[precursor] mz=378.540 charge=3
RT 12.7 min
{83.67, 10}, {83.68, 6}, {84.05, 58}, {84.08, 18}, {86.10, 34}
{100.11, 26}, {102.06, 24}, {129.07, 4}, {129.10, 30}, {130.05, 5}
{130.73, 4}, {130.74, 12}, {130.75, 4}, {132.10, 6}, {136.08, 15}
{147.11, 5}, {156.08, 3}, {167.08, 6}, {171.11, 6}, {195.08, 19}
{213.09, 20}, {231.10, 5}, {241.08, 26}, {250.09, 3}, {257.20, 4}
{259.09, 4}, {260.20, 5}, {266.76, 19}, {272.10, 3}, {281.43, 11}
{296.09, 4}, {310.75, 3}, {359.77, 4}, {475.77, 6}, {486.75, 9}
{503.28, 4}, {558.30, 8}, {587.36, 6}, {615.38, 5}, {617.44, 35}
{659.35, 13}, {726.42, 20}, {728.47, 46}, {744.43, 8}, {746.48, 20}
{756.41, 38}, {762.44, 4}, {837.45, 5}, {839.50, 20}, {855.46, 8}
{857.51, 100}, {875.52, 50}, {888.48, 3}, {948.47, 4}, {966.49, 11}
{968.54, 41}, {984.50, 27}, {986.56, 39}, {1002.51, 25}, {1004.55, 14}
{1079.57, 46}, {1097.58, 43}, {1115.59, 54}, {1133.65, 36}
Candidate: EEEETKKKL [high, 99%]
Modifications: none; Explained intensity: 45%; Organism: Homo sapiens; Neutral mass: 1132.598 Da; Residues the ladder does not order: T5-K7
What each peak is: 84.05 = imm(E-H2O), 84.08 = imm(K-NH3), 86.10 = imm(L/I), 102.06 = a1, 132.10 = y1, 231.10 = a2, 241.08 = b2-H2O, 259.09 = b2, 260.20 = y2, 617.44 = y5, 728.47 = y6-H2O, 746.48 = y6, 857.51 = y7-H2O, 875.52 = y7, 984.50 = b8-H2O, 986.56 = y8-H2O, 1002.51 = b8

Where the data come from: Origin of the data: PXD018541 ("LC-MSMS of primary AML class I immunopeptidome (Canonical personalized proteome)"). Sample source (organism): Homo sapiens. Digestion enzyme: none used. Analysis was carried out on Q Exactive HF.